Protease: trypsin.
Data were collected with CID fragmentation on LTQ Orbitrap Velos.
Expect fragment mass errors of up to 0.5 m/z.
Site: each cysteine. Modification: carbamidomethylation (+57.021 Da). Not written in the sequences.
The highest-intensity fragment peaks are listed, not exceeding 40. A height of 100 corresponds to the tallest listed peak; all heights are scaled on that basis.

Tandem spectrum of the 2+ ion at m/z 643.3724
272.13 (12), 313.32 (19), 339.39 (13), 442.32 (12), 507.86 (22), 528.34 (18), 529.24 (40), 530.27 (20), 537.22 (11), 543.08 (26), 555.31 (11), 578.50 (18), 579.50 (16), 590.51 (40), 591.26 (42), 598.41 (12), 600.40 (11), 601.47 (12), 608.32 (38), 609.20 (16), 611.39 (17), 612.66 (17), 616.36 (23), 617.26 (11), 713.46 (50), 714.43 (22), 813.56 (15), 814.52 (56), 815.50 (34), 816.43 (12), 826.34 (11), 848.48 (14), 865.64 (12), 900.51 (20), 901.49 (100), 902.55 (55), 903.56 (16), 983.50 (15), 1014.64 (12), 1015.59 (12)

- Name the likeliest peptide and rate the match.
  EAALSTALSEK(+4.03)R(+6.02) - secure, 99%

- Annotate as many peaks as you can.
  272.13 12 b3
313.32 19 y2
339.39 13 none
442.32 12 y3
507.86 22 y9(2+)
528.34 18 none
529.24 40 y4
530.27 20 none
537.22 11 none
543.08 26 none
555.31 11 b6-18
578.50 18 none
579.50 16 none
590.51 40 none
591.26 42 none
598.41 12 none
600.40 11 none
601.47 12 none
608.32 38 none
609.20 16 none
611.39 17 none
612.66 17 none
616.36 23 a7
617.26 11 none
713.46 50 y6
714.43 22 y6+i
813.56 15 none
814.52 56 y7
815.50 34 y7+i
816.43 12 none
826.34 11 none
848.48 14 none
865.64 12 none
900.51 20 none
901.49 100 y8
902.55 55 y8+i
903.56 16 none
983.50 15 none
1014.64 12 y9
1015.59 12 none

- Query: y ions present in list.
  y2, y3, y4, y6, y7, y8 and y9.

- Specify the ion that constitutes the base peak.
  m/z 901.49 is assigned as y8, that is, the last 8 residues (STALSEKR), charge 1+.

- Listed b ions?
  b3.